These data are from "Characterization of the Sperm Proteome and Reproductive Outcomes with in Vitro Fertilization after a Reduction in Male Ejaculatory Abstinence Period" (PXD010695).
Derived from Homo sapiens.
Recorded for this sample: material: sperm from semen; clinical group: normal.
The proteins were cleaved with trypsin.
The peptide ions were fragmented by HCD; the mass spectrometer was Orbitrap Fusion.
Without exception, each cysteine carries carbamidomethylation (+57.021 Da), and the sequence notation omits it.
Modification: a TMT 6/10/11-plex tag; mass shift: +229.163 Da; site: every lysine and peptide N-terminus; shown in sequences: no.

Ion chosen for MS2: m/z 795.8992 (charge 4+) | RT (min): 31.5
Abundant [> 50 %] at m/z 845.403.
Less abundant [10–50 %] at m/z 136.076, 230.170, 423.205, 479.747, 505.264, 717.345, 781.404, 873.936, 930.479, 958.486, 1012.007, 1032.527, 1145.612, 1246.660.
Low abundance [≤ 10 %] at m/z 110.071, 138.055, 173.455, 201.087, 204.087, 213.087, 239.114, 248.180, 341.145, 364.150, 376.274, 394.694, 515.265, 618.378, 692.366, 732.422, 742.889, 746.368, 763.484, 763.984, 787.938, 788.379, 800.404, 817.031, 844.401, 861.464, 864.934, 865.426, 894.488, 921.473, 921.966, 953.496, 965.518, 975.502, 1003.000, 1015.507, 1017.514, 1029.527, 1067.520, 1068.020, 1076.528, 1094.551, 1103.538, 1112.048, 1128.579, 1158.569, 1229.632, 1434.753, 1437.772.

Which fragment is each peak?
110.07  Imm-H
136.08  Imm-Y
201.09  int(AE)
213.09  int(PD)
230.17  cleaved tag
239.11  int(TH)
341.15  int(GAPD)
364.15  int(AEY)
479.75  y6-NH3++
505.26  b3+
618.38  y3+
692.37  y10++
717.35  b5+
732.42  y4+
742.89  y11++
781.40  b7-CH4SO+
788.38  b6+
800.40  y12++
845.40  b7+
861.46  y5+
864.93  y13-H2O++
865.43  y13-NH3++
873.94  y13++
894.49  b8-CH4SO+
921.47  y14-H2O++
921.97  y14-NH3++
930.48  y14++
958.49  b8+
975.50  y6+
1003.00  y15-H2O++
1012.01  y15++
1015.51  y7-NH3+
1029.53  b9+
1032.53  y7+
1067.52  y16-H2O++
1068.02  y16-NH3++
1076.53  y16++
1103.54  b19++
1112.05  y17++
1128.58  y8-NH3+
1145.61  y8+
1158.57  b10+
1229.63  y9-NH3+
1246.66  y9+

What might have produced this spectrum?
M[Oxidation]GAPDAGLAEYLFDTHTLGNENKQN [very strong]

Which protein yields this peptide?
Ferritin, mitochondrial (FTMT, Q8N4E7), residues 218 to 242.

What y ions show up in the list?
y3, y4, y5, y6, y7, y8, y9, y10, y11, y12, y13, y14, y15, y16 and y17.

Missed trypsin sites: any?
1 missed, following K23.